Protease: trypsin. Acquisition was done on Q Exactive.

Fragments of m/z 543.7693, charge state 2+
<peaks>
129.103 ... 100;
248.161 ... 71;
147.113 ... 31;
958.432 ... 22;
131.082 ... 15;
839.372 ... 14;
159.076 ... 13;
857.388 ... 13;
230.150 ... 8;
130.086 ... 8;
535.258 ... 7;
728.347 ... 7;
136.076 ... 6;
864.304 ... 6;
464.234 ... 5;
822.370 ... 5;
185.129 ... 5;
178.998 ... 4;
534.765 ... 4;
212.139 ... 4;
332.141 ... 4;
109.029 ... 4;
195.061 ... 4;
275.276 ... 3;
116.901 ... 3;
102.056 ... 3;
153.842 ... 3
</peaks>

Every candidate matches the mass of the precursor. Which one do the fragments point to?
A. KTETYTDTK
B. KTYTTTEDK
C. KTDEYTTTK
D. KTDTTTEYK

Candidate A. Ion types: b and y; matched: 8 for A, 4 for B, 6 for C and 4 for D.

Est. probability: 0.99
Peak labels: {"y(1)+": 147.113, "y(2)+": 248.161, "y(4)+": 464.234, "y(6)+": 728.347, "y(7)+": 857.388, "y(8)+": 958.432, "b(2)+": 230.150, "b(7)+": 839.372, "y(1)-H2O+": 129.103, "y(1)-NH3+": 130.086, "b(2)-H2O+": 212.139, "parent-H2O++": 534.765, "parent-NH3++": 535.258, "E immonium": 102.056, "Y immonium": 136.076}